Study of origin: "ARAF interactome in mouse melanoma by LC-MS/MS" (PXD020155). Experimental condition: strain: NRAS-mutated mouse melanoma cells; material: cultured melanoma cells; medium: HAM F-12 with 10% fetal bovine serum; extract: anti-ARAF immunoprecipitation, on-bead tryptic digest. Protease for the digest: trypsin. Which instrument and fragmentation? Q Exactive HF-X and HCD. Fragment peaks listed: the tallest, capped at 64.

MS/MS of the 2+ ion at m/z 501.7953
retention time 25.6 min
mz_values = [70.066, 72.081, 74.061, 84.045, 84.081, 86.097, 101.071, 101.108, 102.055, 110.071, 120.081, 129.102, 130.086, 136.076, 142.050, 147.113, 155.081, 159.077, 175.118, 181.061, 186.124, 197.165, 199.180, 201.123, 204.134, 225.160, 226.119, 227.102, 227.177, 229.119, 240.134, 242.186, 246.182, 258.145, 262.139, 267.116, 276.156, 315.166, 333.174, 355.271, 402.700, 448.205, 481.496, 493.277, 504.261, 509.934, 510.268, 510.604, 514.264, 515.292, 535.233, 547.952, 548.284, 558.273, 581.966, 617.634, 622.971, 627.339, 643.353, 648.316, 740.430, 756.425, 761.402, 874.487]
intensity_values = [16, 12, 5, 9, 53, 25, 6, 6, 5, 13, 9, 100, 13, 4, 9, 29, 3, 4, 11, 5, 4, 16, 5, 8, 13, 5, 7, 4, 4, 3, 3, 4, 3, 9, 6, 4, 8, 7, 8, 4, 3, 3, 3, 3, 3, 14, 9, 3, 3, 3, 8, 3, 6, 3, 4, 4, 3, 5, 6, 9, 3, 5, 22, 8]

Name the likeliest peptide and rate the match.
KIILSDEGK - very strong

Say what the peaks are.
84.045: imm. E-H2O
84.081: imm. K-NH3
86.097: imm. L/I
101.108: a(1)
102.055: imm. E
129.102: y(1)-H2O
130.086: y(1)-NH3
147.113: y(1)
186.124: y(2)-H2O
204.134: y(2)
225.160: b(2)-NH3
242.186: b(2)
315.166: y(3)-H2O
333.174: y(3)
355.271: b(3)
448.205: y(4)
493.277: precursor-NH3 2+
535.233: y(5)
648.316: y(6)
761.402: y(7)
874.487: y(8)

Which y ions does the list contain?
y1, y2, y3, y4, y5, y6, y7 and y8.

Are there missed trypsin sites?
After K1; 1 in total.

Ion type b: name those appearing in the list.
b2 and b3.

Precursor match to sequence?
Referenced to the computed m/z of 501.7951, the error is +0.3 ppm.